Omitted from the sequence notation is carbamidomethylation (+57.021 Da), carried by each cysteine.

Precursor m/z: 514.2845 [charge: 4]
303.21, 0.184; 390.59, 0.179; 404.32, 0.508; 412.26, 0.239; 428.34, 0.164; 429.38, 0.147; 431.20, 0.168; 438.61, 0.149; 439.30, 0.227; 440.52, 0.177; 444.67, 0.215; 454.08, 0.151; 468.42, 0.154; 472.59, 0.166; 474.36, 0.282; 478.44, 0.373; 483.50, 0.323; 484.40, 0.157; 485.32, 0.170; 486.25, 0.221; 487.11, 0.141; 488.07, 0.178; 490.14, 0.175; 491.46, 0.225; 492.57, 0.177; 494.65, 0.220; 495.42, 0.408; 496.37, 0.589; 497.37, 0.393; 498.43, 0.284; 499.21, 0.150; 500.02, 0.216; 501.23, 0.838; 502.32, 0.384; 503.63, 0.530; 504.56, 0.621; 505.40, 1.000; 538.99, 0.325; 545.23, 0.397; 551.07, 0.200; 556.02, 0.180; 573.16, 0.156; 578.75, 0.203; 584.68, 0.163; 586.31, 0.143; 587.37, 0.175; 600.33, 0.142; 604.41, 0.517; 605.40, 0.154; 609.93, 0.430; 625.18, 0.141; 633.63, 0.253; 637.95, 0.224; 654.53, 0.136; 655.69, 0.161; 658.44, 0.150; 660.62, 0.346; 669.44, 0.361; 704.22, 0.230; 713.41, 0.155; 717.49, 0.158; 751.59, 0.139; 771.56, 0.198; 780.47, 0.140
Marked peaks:
ion	m/z
y2	303.21
y3	404.32
b11++	483.50
y10++	545.23
y5	604.41
y5 13C	605.40
y12++	637.95
b15++	669.44
y6	717.49
b9	780.47
Peptide call: IPVIAGTGANATAEAISLTQR, probability 90%
Mods: none
Theoretical neutral mass: 2053.1168 Da
Intensity explained: 18%
Cleavages seen: 6 of 20
Stretches of unproven order: I1-A9, N10-A11, T12-A15, S17-L18, Q20-R21

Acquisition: The study profiles the proteome of Salmonella enterica serovar Typhimurium cells infected with the giant phage SPN3US. It compares them with an uninfected culture at 20 minutes post infection. Each sample's gel lane was cut into six slices that were analysed separately. enzyme=trypsin. Which instrument? LTQ Orbitrap Velos. Fragment masses are of low resolution, good to about 0.5 m/z.